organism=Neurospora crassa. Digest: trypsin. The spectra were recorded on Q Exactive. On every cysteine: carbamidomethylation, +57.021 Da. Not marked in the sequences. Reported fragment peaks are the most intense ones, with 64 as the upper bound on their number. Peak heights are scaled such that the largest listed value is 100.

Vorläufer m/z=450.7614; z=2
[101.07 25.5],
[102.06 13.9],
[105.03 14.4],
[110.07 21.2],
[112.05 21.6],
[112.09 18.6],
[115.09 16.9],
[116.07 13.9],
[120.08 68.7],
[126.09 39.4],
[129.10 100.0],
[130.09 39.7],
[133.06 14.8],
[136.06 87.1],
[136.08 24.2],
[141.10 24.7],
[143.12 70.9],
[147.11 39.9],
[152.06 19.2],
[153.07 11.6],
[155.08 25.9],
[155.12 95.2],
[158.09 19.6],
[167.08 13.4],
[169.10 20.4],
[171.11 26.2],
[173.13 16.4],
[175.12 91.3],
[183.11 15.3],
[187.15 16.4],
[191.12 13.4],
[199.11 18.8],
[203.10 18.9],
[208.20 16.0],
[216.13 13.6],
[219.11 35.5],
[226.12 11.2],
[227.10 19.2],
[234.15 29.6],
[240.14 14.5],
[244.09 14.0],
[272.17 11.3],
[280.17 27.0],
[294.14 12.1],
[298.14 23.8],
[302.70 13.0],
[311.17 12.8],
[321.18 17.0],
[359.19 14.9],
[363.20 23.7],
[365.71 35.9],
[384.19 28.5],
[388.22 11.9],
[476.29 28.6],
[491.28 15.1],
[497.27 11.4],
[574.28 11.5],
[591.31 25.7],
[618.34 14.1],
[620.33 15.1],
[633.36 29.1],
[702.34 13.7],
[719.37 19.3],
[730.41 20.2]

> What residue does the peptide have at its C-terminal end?
Lysine (K)

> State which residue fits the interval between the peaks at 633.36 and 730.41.
Observed 97.05, residue mass 97.05, matched to proline (P).

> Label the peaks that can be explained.
101.07: imm Q, 129.10: y1-H2O, 130.09: y1-NH3, 143.12: a2, 147.11: y1, 171.11: b2, 216.13: y2-H2O, 234.15: y2, 365.71: y7²⁺, 633.36: y6, 730.41: y7

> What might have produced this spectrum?
1. AVPGTQISK: very high

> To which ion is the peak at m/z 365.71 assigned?
You are looking at y7²⁺ at m/z 365.71, which corresponds to the last 7 residues (PGTQISK), charge 2+.

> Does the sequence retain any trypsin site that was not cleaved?
Zero missed sites.

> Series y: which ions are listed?
y1, y2, y6 and y7.

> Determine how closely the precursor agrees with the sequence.
Since the calculated m/z is 450.7611, the error works out to +0.7 ppm.